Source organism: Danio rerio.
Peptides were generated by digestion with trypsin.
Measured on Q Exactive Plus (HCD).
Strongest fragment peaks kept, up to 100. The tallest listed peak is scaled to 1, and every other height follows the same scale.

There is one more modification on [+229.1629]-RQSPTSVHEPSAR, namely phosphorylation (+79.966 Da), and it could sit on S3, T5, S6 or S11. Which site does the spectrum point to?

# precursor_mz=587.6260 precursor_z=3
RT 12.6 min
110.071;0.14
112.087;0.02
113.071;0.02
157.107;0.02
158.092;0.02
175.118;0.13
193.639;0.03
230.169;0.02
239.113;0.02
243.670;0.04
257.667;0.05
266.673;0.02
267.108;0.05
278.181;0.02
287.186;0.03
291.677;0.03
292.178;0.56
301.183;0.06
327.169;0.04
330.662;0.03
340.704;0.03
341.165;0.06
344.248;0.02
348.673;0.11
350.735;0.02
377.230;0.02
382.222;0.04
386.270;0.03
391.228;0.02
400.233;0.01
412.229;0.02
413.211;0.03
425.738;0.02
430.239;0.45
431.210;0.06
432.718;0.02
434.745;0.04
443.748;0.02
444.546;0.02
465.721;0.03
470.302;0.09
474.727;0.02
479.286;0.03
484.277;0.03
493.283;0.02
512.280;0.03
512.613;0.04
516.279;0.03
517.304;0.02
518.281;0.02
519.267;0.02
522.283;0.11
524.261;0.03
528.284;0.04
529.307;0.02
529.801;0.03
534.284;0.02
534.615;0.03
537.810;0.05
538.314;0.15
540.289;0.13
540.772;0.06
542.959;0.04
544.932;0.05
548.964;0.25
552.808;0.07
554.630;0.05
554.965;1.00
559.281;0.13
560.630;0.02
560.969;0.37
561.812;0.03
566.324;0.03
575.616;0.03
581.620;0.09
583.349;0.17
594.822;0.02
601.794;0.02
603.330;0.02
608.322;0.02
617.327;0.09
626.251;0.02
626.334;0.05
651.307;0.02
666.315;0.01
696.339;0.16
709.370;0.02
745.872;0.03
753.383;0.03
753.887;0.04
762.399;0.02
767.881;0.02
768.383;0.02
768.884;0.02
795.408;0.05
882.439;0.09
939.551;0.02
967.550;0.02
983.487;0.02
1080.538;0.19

The modification resides on S3; written in full, [+229.1629]-RQS[+79.9663]PTSVHEPSAR. S3 fits b3++ at 341.165, y10++ at 540.772 and y10+ at 1080.538; the alternative, T5, fails to. Localization to S3 is in line with y10++ at 540.772, y8+ at 882.439 and y10+ at 1080.538; localization to S6 is not. S3, not S11, is consistent with y4+ at 430.239, y6+ at 696.339 and y10+ at 1080.538.

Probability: 99%
Fragment assignments:
  175.118 y1+
  430.239 y4+
  559.281 y5+
  696.339 y6+
  348.673 y6++
  795.408 y7+
  882.439 y8+
  983.487 y9+
  1080.538 y10+
  540.772 y10++
  386.270 b1+
  193.639 b1++
  257.667 b2++
  341.165 b3++
  601.794 b8++
  666.315 b9++
  157.107 y1-H2O+
  158.092 y1-NH3+
  412.229 y4-H2O+
  413.211 y4-NH3+
  432.718 y8-H2O++
  583.349 b3-H3PO4+
  292.178 b3-H3PO4++
  340.704 b4-H3PO4++
  391.228 b5-H3PO4++
  431.210 b5-H2O++
  434.745 b6-H3PO4++
  474.727 b6-H2O++
  967.550 b7-H3PO4+
  484.277 b7-H3PO4++
  524.261 b7-H2O++
  552.808 b8-H3PO4++
  617.327 b9-H3PO4++
  709.370 b11-H3PO4++
  554.965 p-H3PO4+++
  581.620 p-H2O+++
  239.113 internal HE-CO
  267.108 internal HE
  651.307 internal PTSVHE
  110.071 imm. H
  112.087 imm. R-NH3
  230.169 tag ion